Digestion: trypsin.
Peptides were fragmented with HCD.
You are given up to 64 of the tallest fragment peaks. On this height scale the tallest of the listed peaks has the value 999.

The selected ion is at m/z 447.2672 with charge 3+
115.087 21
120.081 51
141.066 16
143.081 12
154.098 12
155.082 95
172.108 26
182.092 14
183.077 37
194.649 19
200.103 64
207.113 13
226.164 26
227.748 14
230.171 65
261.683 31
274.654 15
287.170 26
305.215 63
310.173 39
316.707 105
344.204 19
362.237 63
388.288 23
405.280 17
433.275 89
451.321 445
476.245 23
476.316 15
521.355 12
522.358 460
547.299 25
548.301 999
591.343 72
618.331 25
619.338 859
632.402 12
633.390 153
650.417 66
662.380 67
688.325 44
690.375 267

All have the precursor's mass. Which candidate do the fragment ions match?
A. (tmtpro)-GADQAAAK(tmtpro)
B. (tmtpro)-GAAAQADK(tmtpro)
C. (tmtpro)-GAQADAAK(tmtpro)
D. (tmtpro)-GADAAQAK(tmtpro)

Answer: D

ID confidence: 99%
Annotation: 115.087: int. AA-CO, 143.081: int. AA, 172.108: int. AQ-CO, 200.103: int. AQ, 226.164: y1++, 261.683: y2++, 305.215: intact tag, 362.237: b1, 405.280: a2, 433.275: b2, 451.321: y1, 522.358: y2, 548.301: b3, 591.343: a4, 619.338: b4, 632.402: y3-H2O, 633.390: y3-NH3, 650.417: y3, 662.380: a5, 690.375: b5